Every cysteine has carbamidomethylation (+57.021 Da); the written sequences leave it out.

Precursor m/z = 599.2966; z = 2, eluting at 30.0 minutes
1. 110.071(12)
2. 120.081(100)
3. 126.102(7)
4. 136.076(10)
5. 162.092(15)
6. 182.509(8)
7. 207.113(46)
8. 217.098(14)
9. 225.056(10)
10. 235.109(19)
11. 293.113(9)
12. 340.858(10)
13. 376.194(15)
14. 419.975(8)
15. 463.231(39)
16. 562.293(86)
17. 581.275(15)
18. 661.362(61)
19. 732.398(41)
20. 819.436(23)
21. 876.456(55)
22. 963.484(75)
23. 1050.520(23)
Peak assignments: 376.19: y4, 463.23: y5, 562.29: y6, 661.36: y7, 732.40: y8, 819.44: y9, 876.46: y10, 963.48: y11, 1050.52: y12, 235.11: b2, 217.10: b2-H2O, 207.11: a2, 120.08: imm. F
Peptide call: FSSGSAVVSGGSR
Probability correct: 99%
Calculated mass: 1196.5786 Da | Matched intensity: 85% | Cleavages seen: 9 of 12 | Protein's organism: Homo sapiens | Order not fixed by the main ion series: G10-R13

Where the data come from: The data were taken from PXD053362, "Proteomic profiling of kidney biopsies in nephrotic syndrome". Taxon: Homo sapiens. Digest: trypsin. The peptide ions were fragmented by HCD; the mass spectrometer was Orbitrap Exploris 480.